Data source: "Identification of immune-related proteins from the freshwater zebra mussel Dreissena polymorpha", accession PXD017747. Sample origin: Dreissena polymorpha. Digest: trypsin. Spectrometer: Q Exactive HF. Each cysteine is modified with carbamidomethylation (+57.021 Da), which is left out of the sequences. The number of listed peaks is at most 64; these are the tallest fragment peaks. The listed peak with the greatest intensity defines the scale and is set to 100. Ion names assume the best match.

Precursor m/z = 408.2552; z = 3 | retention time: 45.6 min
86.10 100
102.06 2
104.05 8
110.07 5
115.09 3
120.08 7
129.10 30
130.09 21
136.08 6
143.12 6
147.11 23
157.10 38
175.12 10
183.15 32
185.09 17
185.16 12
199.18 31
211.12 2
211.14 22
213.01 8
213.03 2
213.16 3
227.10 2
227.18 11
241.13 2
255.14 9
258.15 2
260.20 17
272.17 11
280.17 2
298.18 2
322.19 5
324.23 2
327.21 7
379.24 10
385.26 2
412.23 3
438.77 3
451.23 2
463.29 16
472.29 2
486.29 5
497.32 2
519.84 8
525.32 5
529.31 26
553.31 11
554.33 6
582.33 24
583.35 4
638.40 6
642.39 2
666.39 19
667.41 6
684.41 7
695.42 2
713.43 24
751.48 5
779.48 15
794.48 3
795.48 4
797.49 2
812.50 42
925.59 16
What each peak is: 86.10 -> Imm-L/I, 102.06 -> Imm-E, 129.10 -> y1-H2O+, 130.09 -> y1-NH3+, 147.11 -> y1+, 157.10 -> a2+, 183.15 -> int(PL-CO), 185.09 -> b2+, 185.16 -> int(IV-CO), 199.18 -> int(LI-CO), 211.14 -> int(PL), 213.16 -> int(IV), 227.10 -> int(PE), 227.18 -> int(LI), 260.20 -> y2+, 280.17 -> b3-H2O+, 298.18 -> b3+, 324.23 -> int(PLI), 327.21 -> int(VAR), 379.24 -> y10+++, 463.29 -> y8++, 486.29 -> y4+, 519.84 -> y9++, 642.39 -> y5+, 695.42 -> y6-H2O+, 713.43 -> y6+, 794.48 -> y7-H2O+, 795.48 -> y7-NH3+, 812.50 -> y7+, 925.59 -> y8+
Assignment: SPLIVARPELK [0.99]
Modifications: none
Chemical formula: C56H99N15O15
Theoretical neutral mass: 1221.7445 Da
Residues whose order the peaks leave open: P8-E9
Probably co-isolated: TRPGLGIGSLPR/3 at m/z 408.58, with 175.12 -> y1+, 258.15 -> b2+, 272.17 -> y2+, 385.26 -> y3+, 412.23 -> b4+, 472.29 -> y4+, 529.31 -> y5+, 582.33 -> b6+